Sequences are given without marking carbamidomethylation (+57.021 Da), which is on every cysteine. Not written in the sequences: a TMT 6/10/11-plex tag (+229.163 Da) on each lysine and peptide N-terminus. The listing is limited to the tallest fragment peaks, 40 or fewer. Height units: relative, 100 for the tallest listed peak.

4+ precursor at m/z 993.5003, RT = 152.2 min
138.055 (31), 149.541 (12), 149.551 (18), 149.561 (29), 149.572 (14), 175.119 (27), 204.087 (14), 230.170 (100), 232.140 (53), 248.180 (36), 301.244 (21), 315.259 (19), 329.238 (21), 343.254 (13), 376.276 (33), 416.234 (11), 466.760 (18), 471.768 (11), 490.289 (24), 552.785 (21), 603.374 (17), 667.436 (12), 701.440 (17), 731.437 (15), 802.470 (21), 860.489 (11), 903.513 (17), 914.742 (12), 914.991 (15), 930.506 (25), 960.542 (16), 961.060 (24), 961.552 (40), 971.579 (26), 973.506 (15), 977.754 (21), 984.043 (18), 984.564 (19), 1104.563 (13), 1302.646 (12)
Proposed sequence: IM(+15.99)LQATGETITEDDIEELM(+15.99)KDGDKNNDGR (probable)
PTMs: oxidation on M2 and oxidation on M19
Chemical formula: C156[13C]12H279N40[15N]3O62S2
Intensity explained: 43%
From protein: Troponin C, slow skeletal and cardiac muscles (TNNC1, P63317)
Species: Sus scrofa
Measured neutral mass: 3969.972 Da
Identified fragments: y1 (175.12), tag ion (230.17), y2 (232.14), a1 (315.26), b1 (343.25), y6(2+) (466.76), b2 (490.29), y8(2+) (552.79), b3 (603.37), b4-CH4SO (667.44), b4 (731.44), b5 (802.47), b6 (903.51), b7 (960.54), y8 (1104.56)

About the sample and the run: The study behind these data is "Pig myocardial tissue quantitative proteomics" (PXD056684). Sample origin: Sus scrofa domesticus. The sample: strain: Large White; material: myocardial tissue. Digest: trypsin. Fragment spectra were generated by HCD and measured on Orbitrap Fusion.